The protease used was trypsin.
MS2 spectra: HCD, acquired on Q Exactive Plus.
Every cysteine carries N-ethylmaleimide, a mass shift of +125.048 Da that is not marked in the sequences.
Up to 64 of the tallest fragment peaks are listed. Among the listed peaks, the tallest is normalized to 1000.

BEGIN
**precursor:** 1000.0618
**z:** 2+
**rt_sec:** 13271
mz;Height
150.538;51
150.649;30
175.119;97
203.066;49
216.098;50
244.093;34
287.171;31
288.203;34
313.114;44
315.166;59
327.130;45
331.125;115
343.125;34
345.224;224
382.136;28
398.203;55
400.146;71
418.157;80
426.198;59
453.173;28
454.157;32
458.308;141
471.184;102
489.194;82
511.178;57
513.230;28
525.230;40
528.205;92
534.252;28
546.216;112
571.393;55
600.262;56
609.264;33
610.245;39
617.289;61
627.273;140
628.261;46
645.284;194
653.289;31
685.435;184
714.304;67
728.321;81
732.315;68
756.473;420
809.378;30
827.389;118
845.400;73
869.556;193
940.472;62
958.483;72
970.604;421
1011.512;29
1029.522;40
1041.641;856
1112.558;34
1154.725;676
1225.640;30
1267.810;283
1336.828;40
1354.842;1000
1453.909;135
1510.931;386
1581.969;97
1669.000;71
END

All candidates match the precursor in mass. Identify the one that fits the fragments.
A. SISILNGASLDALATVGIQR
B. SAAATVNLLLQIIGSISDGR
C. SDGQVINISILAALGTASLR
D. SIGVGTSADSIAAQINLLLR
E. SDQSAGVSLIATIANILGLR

E, which is SDQSAGVSLIATIANILGLR.

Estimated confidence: almost certain
Fragment annotation: 175.119 y1; 288.203 y2; 345.224 y3; 458.308 y4; 571.393 y5; 685.435 y6; 756.473 y7; 869.556 y8; 970.604 y9; 1041.641 y10; 1154.725 y11; 1267.810 y12; 1354.842 y13; 1453.909 y14; 1510.931 y15; 1581.969 y16; 1669.000 y17; 203.066 b2; 331.125 b3; 418.157 b4; 489.194 b5; 546.216 b6; 645.284 b7; 732.315 b8; 845.400 b9; 958.483 b10; 1029.522 b11; 1336.828 y13-H2O; 313.114 b3-H2O; 400.146 b4-H2O; 471.184 b5-H2O; 528.205 b6-H2O; 627.273 b7-H2O; 628.261 b7-NH3; 714.304 b8-H2O; 827.389 b9-H2O; 940.472 b10-H2O; 1011.512 b11-H2O; 1112.558 b12-H2O; 1225.640 b13-H2O; 617.289 a7; 216.098 QS internal; 244.093 DQ internal; 315.166 SAGV internal